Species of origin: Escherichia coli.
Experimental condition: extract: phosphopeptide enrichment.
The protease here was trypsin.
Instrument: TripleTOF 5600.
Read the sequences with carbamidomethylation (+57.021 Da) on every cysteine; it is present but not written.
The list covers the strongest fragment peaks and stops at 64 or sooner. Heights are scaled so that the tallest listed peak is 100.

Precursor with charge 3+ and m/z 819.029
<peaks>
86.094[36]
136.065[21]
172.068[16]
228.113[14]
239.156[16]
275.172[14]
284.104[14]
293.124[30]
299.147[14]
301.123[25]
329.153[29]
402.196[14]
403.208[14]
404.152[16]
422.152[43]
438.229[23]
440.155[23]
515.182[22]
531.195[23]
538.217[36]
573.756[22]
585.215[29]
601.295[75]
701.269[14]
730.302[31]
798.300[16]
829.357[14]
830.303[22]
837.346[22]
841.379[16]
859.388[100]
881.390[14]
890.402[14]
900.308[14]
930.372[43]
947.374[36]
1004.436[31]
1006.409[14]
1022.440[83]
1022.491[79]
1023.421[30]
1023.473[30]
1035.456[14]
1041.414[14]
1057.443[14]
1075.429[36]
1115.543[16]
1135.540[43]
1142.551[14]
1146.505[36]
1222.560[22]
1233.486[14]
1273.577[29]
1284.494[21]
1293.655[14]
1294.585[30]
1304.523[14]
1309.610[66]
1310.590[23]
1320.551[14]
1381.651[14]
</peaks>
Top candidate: NGEW[Trp->Kynurenin]QNDVGAASSIYEEYYQK, 80%
Precursor neutral mass: 2454.065 Da
Peak assignments: y6 859.388 | y7 1022.440 | y4 601.295 | y10 1309.610 | int. YEE 422.152 | b8-NH3 930.372 | y8 1135.540 | imm(L/I) 86.094 | b8 947.374 | b10 1075.429 | y7-H2O 1004.436 | int. YEEY 585.215 | y3 438.229 | b7-H2O 830.303 | y9 1222.560 | y6-H2O 841.379 | y2 275.172 | b10-H2O 1057.443 | b13 1320.551